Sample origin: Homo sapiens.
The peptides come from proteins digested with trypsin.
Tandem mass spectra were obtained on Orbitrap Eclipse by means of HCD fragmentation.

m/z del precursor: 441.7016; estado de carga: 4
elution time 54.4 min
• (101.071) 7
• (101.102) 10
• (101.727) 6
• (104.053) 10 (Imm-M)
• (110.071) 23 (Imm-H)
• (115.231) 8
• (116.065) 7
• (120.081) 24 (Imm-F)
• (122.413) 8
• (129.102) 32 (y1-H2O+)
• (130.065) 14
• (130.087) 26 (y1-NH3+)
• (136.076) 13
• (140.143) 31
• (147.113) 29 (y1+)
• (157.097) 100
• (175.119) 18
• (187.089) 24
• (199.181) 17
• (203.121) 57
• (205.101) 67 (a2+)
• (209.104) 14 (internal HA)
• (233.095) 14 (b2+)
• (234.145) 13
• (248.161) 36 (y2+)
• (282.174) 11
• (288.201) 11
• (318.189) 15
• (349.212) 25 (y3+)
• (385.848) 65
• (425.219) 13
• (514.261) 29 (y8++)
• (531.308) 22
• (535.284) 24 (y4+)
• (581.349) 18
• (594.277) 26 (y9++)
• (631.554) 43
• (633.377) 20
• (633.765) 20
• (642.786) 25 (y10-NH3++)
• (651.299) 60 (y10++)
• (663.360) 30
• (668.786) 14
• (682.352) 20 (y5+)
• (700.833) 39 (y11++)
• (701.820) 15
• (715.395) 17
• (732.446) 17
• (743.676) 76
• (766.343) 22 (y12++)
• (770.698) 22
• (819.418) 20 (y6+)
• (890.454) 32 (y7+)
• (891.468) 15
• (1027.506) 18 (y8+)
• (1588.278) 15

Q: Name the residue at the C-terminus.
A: Lysine, i.e. K.

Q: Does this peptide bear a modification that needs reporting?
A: Yes, it has carbamidomethylation on C6.

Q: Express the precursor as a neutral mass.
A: M = (m/z − 1.00728) × 4 = 1762.777 Da.

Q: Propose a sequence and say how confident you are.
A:
  TMMVNC[Carbamidomethyl]HAHFWTTK | 0.99

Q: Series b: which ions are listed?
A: b2.

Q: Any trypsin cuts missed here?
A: No.

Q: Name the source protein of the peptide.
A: Retinol dehydrogenase 10 (RDH10, Q8IZV5), residues 165 to 178.